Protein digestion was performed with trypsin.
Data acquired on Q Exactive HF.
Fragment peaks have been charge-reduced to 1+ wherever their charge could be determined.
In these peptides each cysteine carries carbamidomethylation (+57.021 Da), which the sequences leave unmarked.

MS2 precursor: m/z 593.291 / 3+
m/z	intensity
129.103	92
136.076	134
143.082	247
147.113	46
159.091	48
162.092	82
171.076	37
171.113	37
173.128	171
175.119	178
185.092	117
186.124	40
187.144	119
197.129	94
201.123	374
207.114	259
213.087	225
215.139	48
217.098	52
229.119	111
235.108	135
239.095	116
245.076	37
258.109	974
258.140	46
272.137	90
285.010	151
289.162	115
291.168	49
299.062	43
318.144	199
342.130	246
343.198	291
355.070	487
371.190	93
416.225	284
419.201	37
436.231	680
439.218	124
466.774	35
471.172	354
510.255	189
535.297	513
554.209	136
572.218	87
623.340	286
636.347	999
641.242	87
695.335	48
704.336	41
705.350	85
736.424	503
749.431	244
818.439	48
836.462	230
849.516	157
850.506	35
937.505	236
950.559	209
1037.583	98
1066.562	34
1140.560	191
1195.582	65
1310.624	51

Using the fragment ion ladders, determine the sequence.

For the precursor at m/z 593.291 in charge state 3+, the neutral mass is 1776.851 Da.

y series (read from the C-terminus; start 19.018, water plus a proton):
y1 175.119: +156.101 = R
y2 289.162: +114.043 = N
y3 436.231: +147.069 = F
y4 535.297: +99.066 = V
y5 636.347: +101.050 = T
y6 749.431: +113.084 = L/I
y7 836.462: +87.031 = S
y8 937.505: +101.043 = T
y9 1066.562: +129.057 = E
y11 1310.624: +244.062 = tentatively D + E, order unknown
From the last y ion to the whole peptide (MH+): 467.23 = residues left unassigned

Reading from the N-terminal end, the b series starts at a proton (1.007):
b2 143.082: +142.075 = a gap consistent with A + A
b3 258.109: +115.027 = D
b4 371.190: +113.081 = L/I

The complement of y 1310.624 lies 97.05 from b 371.190: P

Putting the steps together: [142.075]DLP[244.062]ETSLTVFNR. This is not a full sequence. Mass does not tell L from I, so L stands for either.

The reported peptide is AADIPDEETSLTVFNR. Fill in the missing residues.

AA weighs 142.074, for the gap of 142.075.
DE weighs 244.070, for the gap of 244.062.
The whole peptide comes to 1776.853 Da, against 1776.851 measured.

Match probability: 99%
Peak annotations: {"b2": 143.082, "int SL-CO": 173.128, "y1": 175.119, "int PD-CO": 185.092, "int LT-CO": 187.144, "int LT-H2O": 197.129, "int SL": 201.123, "int PD": 213.087, "int LT": 215.139, "int DI": 229.119, "int DE": 245.076, "b3": 258.109, "y2-NH3": 272.137, "y2": 289.162, "int PDE": 342.130, "a4": 343.198, "b4": 371.190, "y3-NH3": 419.201, "y3": 436.231, "int PDEE": 471.172, "y4": 535.297, "int PDEET": 572.218, "y5": 636.347, "y12-H2O²⁺": 695.335, "y12²⁺": 704.336, "y6": 749.431, "y7": 836.462, "y8": 937.505, "y9": 1066.562, "y11": 1310.624}